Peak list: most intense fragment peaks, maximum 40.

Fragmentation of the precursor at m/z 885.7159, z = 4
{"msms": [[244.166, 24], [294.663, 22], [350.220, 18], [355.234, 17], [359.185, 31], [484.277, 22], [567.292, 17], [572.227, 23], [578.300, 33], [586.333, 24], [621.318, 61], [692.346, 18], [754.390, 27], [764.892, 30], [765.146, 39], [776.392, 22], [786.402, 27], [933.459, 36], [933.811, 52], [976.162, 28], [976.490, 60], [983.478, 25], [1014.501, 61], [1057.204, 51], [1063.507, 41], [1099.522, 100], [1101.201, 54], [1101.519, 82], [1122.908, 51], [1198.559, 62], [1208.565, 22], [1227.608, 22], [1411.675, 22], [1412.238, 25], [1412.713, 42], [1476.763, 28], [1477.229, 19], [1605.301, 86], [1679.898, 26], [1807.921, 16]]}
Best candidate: LLQELQGERLQLQEERSTLSTQLEEQERR
How sure: 0.90
PTMs: none
Calculated monoisotopic mass: 3538.8340 Da
Error: +0.2 ppm
Measured neutral mass: 3538.834 Da
Residues whose order the peaks leave open: L1-Q3, L5-E14, R16-E24, Q26-E27
Peak annotations:
mz,ion
294.663,y_4++
359.185,y_5++ +E
578.300,y_14+++
621.318,y_15+++ +E
355.234,b_3 +LLQ
484.277,b_4 +E
1807.921,b_15
1412.238,b_24++
1476.763,b_25++ +E
1605.301,b_27++ +QE

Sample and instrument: Species of origin: Mus musculus. Experimental condition: material: nuclear extract; extract: GFP-trap immunoprecipitate. Proteolysis was carried out with trypsin. Instrument and fragmentation method: Q Exactive HF-X, HCD.